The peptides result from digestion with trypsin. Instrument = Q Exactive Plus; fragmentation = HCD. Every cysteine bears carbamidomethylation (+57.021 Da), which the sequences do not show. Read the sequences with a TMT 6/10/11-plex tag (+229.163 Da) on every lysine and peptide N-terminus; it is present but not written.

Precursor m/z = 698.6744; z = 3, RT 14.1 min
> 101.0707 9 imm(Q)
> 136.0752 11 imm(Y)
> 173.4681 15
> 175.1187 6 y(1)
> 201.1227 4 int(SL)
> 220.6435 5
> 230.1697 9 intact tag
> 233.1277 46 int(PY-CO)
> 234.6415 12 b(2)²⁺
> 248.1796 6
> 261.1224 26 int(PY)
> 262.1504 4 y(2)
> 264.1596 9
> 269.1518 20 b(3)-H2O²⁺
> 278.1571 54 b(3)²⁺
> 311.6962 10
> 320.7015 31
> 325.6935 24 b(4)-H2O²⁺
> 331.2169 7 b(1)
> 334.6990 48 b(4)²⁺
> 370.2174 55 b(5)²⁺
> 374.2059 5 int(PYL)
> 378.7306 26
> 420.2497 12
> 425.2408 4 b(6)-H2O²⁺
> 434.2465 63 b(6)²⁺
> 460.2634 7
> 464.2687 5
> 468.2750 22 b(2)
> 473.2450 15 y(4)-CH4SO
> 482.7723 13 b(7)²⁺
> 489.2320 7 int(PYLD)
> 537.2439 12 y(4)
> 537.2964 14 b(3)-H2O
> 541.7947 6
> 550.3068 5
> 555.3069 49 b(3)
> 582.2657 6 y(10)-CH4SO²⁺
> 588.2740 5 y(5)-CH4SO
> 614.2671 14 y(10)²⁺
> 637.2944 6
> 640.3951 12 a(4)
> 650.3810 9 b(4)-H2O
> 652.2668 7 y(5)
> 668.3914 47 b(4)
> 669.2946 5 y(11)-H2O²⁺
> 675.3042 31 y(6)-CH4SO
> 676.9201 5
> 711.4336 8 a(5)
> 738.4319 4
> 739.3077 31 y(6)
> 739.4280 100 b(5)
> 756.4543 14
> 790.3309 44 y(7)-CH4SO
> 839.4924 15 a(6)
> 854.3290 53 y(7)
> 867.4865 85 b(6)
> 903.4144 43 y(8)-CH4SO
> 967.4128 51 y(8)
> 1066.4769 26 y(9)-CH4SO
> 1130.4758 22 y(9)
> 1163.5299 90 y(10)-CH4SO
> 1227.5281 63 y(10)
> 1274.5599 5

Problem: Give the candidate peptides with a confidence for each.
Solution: THSLAQPYLDSDM[Oxidation]QSR - secure